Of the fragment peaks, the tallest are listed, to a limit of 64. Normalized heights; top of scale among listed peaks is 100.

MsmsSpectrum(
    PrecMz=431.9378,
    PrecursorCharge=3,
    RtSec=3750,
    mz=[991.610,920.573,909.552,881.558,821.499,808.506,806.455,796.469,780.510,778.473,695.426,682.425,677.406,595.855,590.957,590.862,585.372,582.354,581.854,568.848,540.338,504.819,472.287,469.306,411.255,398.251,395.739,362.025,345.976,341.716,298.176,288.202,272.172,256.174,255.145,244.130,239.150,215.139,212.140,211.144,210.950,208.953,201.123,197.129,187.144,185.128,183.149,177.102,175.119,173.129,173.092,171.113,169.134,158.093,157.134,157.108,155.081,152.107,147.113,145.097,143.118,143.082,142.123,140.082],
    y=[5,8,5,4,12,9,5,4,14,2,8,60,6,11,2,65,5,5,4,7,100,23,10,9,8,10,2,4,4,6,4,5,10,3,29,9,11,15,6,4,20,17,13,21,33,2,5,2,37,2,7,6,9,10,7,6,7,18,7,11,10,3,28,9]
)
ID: LTAAVRPLSLPR
How sure: 99%
PTMs: none; Elemental formula: C58H104N18O15; Monoisotopic mass: 1292.7929 Da; Explained intensity: 72%; Bond coverage: 10 of 11; Protein match: Putative equine mast cell protease-1 (Q70T74); Measured neutral mass: 1292.792 Da; Stretches of unproven order: V5-R6
Peak identities: 143.082 = AA internal, 143.118 = AV-CO internal, 145.097 = TA-CO internal, 155.081 = TA-H2O internal, 157.108 = y1-H2O, 158.093 = y1-NH3, 171.113 = AV internal, 173.092 = TA internal, 173.129 = LS-CO internal, 175.119 = y1, 183.149 = PL-CO internal, 187.144 = a2, 197.129 = b2-H2O, 201.123 = LS internal, 211.144 = PL internal, 215.139 = b2, 244.130 = TAA internal, 255.145 = y2-NH3, 272.172 = y2, 298.176 = PLS internal, 341.716 = y6++, 398.251 = AAVR internal, 411.255 = y7-NH3++, 469.306 = y8++, 472.287 = y4, 504.819 = y9++, 540.338 = y10++, 581.854 = y11-H2O++, 582.354 = y11-NH3++, 585.372 = y5, 590.862 = y11++, 682.425 = y6, 821.499 = y7-NH3, 881.558 = a9, 909.552 = b9, 920.573 = y8-NH3, 991.610 = y9-NH3

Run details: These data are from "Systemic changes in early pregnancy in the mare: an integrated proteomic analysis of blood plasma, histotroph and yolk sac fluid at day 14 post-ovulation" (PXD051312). Organism of origin: Equus caballus. The protease here was trypsin. These are HCD spectra.